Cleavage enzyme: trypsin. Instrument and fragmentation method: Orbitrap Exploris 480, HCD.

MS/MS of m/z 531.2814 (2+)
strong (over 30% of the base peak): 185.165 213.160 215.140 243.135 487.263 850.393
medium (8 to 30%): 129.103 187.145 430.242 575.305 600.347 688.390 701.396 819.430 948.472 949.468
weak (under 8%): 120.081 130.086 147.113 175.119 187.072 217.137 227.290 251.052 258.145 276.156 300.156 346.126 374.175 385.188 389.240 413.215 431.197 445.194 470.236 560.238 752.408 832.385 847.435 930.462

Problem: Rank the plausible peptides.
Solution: IEMIGELEK
Confidence in the match: very high

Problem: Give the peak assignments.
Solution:
129.103,y1-H2O
130.086,y1-NH3
147.113,y1
215.140,a2
243.135,b2
258.145,y2-H2O
276.156,y2
300.156,int. IGE
374.175,b3
389.240,y3
431.197,int. EMIG
487.263,b4
575.305,y5
688.390,y6
819.430,y7
930.462,y8-H2O
948.472,y8

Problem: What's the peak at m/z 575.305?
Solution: The ion y5 gives the peak at m/z 575.305; it corresponds to the last 5 residues (GELEK), charge 1+.

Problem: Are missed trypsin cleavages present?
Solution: None present.

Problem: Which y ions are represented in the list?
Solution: y1, y2, y3, y5, y6, y7 and y8.